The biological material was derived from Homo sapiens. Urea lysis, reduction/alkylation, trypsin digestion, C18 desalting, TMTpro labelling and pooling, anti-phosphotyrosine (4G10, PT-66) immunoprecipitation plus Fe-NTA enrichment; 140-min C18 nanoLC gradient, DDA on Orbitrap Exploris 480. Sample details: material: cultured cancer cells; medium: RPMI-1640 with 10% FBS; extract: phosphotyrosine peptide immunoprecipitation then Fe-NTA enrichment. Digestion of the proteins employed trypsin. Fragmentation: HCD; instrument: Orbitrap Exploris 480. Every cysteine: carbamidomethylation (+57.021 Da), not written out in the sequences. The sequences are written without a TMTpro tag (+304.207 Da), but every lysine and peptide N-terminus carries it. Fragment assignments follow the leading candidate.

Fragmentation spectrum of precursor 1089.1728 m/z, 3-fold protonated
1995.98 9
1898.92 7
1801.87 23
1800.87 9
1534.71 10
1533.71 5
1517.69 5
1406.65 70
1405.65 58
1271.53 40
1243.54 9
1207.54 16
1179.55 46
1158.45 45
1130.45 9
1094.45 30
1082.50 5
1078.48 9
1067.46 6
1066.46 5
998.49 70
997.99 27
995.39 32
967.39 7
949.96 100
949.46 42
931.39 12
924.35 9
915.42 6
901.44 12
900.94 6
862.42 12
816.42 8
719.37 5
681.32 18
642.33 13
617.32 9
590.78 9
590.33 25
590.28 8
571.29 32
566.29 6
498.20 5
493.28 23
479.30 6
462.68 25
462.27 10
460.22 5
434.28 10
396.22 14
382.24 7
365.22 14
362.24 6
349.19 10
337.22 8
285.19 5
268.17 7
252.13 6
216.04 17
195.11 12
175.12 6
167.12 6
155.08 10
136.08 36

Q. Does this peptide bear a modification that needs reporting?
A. Yes. To report: oxidation on M3 and phosphorylation on Y5.

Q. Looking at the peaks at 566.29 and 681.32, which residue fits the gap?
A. The gap amounts to 115.03; the matching residue is aspartate (D) at residue mass 115.03.

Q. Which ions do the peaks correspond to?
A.
175.12	y1 +R
571.29	y5
642.33	y6 +A
862.42	y8 +GY
1082.50	y10 +GY
1179.55	y11 +P
590.28	y11++
1405.65	y13 +PE
1533.71	y14 +Q
1800.87	y17 +PGL
900.94	y17++
949.46	y18++ +P
997.99	y19++ +P
362.24	b1 +G
566.29	b3 +GM(+15.99)
681.32	b4 +D
924.35	b5 +Y(+79.97)
995.39	b6 +A
1158.45	b7 +Y
1271.53	b8 +I
617.32	b4-CH4SO
931.39	b6-CH4SO
1094.45	b7-CH4SO
1207.54	b8-CH4SO
967.39	a6
1130.45	a7
1243.54	a8
155.08	PG internal
167.12	PP-CO internal
195.11	PP internal
252.13	PPG internal
268.17	PGL internal
349.19	PPPG internal
365.22	PPGL internal
396.22	PGLQ internal
462.27	PPPGL internal
493.28	PPGLQ internal
590.33	PPPGLQ internal
136.08	immonium Y
216.04	immonium Y(ph)
590.78	y11++ iso1
901.44	y17++ iso1
1406.65	y13 iso1

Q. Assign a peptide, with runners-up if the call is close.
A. GGM(+15.99)DY(+79.97)AYIPPPGLQPEPGYGYAPNQGR - very high, 99%